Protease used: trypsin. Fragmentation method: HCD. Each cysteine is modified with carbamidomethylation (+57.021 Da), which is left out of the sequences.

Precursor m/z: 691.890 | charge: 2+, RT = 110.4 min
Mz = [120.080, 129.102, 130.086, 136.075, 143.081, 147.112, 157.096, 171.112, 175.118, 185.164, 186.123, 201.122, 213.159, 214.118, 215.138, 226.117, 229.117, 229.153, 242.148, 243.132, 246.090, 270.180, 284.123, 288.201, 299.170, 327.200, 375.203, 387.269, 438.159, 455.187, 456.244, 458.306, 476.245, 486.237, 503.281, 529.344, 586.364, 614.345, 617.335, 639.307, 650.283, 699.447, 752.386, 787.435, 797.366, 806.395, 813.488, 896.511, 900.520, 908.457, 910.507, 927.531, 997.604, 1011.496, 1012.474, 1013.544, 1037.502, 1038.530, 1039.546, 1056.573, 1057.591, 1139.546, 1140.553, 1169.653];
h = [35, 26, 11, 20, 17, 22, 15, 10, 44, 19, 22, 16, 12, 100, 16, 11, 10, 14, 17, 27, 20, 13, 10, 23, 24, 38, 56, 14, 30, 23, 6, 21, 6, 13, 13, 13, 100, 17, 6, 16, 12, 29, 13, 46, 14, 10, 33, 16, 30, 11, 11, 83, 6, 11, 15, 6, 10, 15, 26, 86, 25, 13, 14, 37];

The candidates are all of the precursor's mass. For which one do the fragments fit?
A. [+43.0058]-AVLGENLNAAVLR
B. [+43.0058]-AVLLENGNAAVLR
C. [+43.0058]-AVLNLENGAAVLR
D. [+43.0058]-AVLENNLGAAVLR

D ([+43.0058]-AVLENNLGAAVLR). Tally of matched b and y ions: 9 for A, 9 for B, 10 for C and 14 for D.

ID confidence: high
Annotation:
| m/z | ion |
|---|---|
| 586.364 | y6 |
| 214.118 | b2 |
| 1056.573 | y10 |
| 927.531 | y9 |
| 175.118 | y1 |
| 327.200 | b3 |
| 1169.653 | y11 |
| 813.488 | y8 |
| 699.447 | y7 |
| 243.132 | internal LE |
| 1039.546 | y10-NH3 |
| 299.170 | internal GAAV |
| 288.201 | y2 |
| 186.123 | a2 |
| 458.306 | y4 |
| 185.164 | internal VL-CO |
| 143.081 | internal AA |
| 242.148 | internal LGA |
| 215.138 | internal LE-CO |
| 387.269 | y3 |
| 529.344 | y5 |
| 213.159 | internal VL |
| 910.507 | y9-NH3 |
| 171.112 | internal LG |
| 456.244 | b4 |